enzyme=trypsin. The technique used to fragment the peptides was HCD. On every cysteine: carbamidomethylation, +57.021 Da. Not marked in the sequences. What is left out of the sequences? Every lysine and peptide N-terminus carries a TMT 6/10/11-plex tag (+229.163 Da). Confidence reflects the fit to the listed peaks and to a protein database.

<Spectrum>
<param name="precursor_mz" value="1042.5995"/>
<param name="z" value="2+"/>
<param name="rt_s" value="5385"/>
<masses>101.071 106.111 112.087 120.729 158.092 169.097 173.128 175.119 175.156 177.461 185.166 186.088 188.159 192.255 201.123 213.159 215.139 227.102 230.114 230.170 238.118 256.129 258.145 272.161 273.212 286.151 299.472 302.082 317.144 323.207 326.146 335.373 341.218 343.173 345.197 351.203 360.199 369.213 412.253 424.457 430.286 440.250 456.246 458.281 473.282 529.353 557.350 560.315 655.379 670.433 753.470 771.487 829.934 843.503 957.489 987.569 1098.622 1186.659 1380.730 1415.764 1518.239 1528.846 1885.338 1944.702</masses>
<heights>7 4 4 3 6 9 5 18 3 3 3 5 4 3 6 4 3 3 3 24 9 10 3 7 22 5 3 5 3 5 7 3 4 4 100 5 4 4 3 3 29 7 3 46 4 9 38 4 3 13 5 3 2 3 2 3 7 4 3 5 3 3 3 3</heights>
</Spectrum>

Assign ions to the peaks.
175.119 y1 +R, 360.199 y3 +GQ, 473.282 y4 +L, 560.315 y5 +S, 843.503 y8 +LAV, 1098.622 y11 +PAS, 345.197 b1 +D, 458.281 b2 +I, 557.350 b3 +V, 670.433 b4 +L, 771.487 b5 +T, 158.092 y1-NH3, 286.151 y2-NH3, 343.173 y3-NH3, 753.470 b5-H2O, 430.286 a2, 529.353 a3, 169.097 internal PA, 173.128 internal SL-CO, 185.166 internal IV-CO, 186.088 internal GQ, 201.123 internal SL, 213.159 internal IV, 215.139 internal LT, 230.114 internal TQ, 238.118 internal SPA-H2O, 256.129 internal SPA, 258.145 internal AVS, 272.161 internal ASL, 317.144 internal TQS, 369.213 internal PASL, 440.250 internal PASLA, 101.071 immonium Q, 112.087 immonium R-NH3, 230.170 whole tag

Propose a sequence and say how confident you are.
DIVLTQSPASLAVSLGQR
Estimated confidence: 0.99

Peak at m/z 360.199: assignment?
m/z 360.199 = y3; the last 3 residues (GQR), charge 1+.

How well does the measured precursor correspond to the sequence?
The calculated m/z is 1042.5993, so the error is +0.2 ppm.

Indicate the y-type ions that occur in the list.
y1, y3, y4, y5, y8 and y11.